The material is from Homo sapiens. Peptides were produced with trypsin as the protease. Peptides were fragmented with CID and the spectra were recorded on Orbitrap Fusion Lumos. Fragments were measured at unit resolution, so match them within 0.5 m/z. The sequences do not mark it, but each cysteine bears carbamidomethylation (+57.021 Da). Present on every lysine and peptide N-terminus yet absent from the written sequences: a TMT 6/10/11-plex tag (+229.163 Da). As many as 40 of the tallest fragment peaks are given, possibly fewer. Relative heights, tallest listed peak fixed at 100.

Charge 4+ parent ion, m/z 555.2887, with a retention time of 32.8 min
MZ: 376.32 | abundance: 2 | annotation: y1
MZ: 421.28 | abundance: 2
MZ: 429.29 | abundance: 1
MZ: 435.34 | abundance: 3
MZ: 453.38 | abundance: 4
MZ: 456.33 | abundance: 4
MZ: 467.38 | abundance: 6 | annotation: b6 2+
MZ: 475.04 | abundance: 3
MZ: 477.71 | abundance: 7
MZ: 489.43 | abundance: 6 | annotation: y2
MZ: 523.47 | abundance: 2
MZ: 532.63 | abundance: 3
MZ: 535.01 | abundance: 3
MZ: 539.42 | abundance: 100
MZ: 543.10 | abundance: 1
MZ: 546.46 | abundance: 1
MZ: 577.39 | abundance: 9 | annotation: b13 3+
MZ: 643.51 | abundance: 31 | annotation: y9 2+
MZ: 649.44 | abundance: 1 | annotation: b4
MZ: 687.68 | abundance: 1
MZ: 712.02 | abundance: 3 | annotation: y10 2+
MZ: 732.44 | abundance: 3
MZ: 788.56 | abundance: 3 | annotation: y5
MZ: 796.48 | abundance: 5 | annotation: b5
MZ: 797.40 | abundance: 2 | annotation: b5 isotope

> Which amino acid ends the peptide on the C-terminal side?
K, that is, lysine.

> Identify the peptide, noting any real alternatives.
1) M[+15.9949]SQGFHPERDPSDLK (prob. 99%)

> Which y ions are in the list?
y1, y2, y5, y9 and y10.